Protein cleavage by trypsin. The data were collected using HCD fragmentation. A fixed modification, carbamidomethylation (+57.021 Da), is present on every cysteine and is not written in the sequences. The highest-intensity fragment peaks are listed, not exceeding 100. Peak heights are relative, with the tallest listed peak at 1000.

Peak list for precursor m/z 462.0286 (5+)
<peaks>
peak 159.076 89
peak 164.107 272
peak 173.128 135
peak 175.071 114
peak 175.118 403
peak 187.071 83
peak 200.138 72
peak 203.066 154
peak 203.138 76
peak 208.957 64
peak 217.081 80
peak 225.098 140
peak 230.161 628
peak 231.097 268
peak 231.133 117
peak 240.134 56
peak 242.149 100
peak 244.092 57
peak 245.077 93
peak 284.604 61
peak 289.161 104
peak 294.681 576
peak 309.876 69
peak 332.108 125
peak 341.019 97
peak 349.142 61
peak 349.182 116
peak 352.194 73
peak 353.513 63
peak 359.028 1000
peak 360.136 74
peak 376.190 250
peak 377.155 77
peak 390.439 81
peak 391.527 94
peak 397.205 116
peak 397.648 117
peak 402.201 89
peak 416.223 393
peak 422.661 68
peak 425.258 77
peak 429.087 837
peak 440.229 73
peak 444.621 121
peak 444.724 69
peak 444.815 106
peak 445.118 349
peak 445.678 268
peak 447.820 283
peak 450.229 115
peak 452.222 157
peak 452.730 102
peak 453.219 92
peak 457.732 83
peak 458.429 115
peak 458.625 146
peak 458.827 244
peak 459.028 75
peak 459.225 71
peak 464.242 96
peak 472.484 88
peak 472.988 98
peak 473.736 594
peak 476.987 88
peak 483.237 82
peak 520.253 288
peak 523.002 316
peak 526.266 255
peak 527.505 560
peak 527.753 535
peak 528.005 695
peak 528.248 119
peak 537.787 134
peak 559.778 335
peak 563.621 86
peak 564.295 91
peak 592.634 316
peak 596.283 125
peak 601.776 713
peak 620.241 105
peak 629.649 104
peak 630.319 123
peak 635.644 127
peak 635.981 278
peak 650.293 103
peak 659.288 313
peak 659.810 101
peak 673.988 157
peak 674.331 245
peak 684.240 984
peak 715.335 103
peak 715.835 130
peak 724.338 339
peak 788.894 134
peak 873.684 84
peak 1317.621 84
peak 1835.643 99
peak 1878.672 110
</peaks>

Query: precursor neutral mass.
By the relation M = (m/z − 1.00728) × 5, M is 2305.107 Da.

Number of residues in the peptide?
It has 19 residues.

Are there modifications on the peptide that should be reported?
No modifications to list.

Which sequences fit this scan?
AKSDESIKEEDKDQDEKRR
Confidence: very high, 99%

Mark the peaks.
230.161 is y3^2 | 473.736 is y7^2 | 294.681 is y4^2 | 175.118 is y1 | 416.223 is y6^2 | 724.338 is y11^2 | 592.634 is y14^3 | 447.820 is y18^5 | 635.981 is y15^3 M+1 | 458.827 is p-NH3^5 M+1 | 673.988 is y16^3 | 458.625 is p-NH3^5 | 537.787 is y8^2 | 715.835 is y11-NH3^2 | 635.644 is y15^3 | 332.108 is int SDE | 397.205 is y9^3 | 458.429 is p-H2O^5 | 715.335 is y11-H2O^2 | 659.810 is y10^2 | 402.201 is b4 | 563.621 is y13^3 | 459.028 is p-NH3^5 M+2 | 352.194 is y5^2 | 200.138 is b2 | 459.225 is p-NH3^5 M+3